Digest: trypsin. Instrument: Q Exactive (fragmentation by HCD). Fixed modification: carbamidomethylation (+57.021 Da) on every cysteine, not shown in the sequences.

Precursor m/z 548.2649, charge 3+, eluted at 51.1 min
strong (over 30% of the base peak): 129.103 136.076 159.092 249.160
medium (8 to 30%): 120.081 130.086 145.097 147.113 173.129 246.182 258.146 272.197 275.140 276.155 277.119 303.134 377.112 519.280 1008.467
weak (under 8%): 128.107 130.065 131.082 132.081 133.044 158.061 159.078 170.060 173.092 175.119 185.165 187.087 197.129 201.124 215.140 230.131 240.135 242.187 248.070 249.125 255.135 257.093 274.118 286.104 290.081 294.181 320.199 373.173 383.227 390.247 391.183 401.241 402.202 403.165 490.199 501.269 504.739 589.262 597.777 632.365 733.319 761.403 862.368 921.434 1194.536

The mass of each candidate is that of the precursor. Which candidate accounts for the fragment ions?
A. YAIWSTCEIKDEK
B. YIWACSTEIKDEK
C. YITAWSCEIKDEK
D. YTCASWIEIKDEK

Result: C, YITAWSCEIKDEK.

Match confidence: 99%
Marked peaks: 129.103 -> y1-18, 130.086 -> y1-17, 133.044 -> imm. C(cam), 136.076 -> imm. Y, 145.097 -> int. TA-28, 147.113 -> y1, 159.092 -> imm. W, 173.092 -> int. TA, 187.087 -> y3-18(2+), 197.129 -> int. IT-18, 215.140 -> int. IT, 242.187 -> int. IK, 248.070 -> int. SC, 249.160 -> a2, 258.146 -> y2-18, 274.118 -> int. WS, 276.155 -> y2, 290.081 -> int. CE, 373.173 -> y3-18, 377.112 -> int. SCE, 391.183 -> y3, 403.165 -> int. CEI, 490.199 -> int. SCEI, 501.269 -> y4-18, 504.739 -> y8(2+), 519.280 -> y4, 589.262 -> y9-17(2+), 597.777 -> y9(2+), 632.365 -> y5, 761.403 -> y6, 921.434 -> y7, 1008.467 -> y8, 1194.536 -> y9